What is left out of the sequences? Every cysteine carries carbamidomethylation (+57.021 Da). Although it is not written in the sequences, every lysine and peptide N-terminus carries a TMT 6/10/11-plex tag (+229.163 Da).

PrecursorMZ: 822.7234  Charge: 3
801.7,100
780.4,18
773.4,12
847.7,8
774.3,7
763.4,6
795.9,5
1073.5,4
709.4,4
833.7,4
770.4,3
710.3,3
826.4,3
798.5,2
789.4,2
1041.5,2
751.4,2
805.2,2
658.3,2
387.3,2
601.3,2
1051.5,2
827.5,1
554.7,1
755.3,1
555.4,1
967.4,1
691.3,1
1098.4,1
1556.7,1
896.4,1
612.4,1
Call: ENQGPAPQGM(+15.99)IMGHPPQEM(+15.99)R (confidence 85%); or ENQGPAPQGMIM(+15.99)GHPPQEM(+15.99)R (confidence 10%)
Mass error: +1.3 ppm | Explained intensity: 24% | Residues the ladder does not order: E1-Q3, G4-A6, P7-I11, P15-E18, M19-R20
Ion assignments (first sequence):
801.7,100 = ?
780.4,18 = ?
773.4,12 = y6+
847.7,8 = b14++ or y15-H2O++
774.3,7 = y6+ isotope
763.4,6 = y13-H2O++
795.9,5 = ?
1073.5,4 = b18++
709.4,4 = ?
833.7,4 = ?
770.4,3 = ?
710.3,3 = ?
826.4,3 = b6+
798.5,2 = a6+
789.4,2 = ?
1041.5,2 = ?
751.4,2 = ?
805.2,2 = ?
658.3,2 = ?
387.3,2 = ?
601.3,2 = b3+
1051.5,2 = ?
827.5,1 = b6+ isotope
554.7,1 = ?
755.3,1 = ?
555.4,1 = ?
967.4,1 = y8+
691.3,1 = ?
1098.4,1 = y9+
1556.7,1 = b13+
896.4,1 = ?
612.4,1 = ?

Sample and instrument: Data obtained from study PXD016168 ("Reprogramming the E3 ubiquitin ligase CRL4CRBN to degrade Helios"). The sample derives from Homo sapiens. Proteins were proteolysed with trypsin. Precursors were fragmented using CID; instrument: Orbitrap Fusion Lumos. The fragment scans are low resolution (about ±0.5 m/z).